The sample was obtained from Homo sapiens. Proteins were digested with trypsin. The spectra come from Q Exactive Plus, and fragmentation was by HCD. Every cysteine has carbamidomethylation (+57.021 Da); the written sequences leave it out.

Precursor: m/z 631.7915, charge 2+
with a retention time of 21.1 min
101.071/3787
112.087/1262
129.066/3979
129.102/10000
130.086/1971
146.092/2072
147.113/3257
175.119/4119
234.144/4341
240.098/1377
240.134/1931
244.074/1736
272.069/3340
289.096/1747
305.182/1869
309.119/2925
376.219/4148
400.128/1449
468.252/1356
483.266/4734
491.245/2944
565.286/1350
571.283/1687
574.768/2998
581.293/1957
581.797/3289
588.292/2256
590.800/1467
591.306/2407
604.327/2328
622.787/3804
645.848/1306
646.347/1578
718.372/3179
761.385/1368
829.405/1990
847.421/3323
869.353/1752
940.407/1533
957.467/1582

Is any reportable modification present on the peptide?
None to report.

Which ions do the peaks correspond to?
101.07 = a1+ | 129.10 = y1-H2O+ | 130.09 = y1-NH3+ | 147.11 = y1+ | 234.14 = y2+ | 272.07 = b2-NH3+ | 289.10 = b2+ | 305.18 = y3+ | 376.22 = y4+ | 400.13 = b3-NH3+ | 491.25 = y5+ | 604.33 = y6+ | 622.79 = p-H2O++ | 718.37 = y7+ | 829.41 = y8-NH3+ | 869.35 = b7-H2O+ | 957.47 = y9-NH3+

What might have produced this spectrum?
QCQQNLDAASK (confidence 0.99)

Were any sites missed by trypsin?
No, none.

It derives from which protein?
Mitotic spindle assembly checkpoint protein MAD1 (MAD1L1, Q9Y6D9), residues 133 to 143.

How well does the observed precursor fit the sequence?
Against the calculated m/z of 631.7933, the error is -2.9 ppm.

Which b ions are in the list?
b2.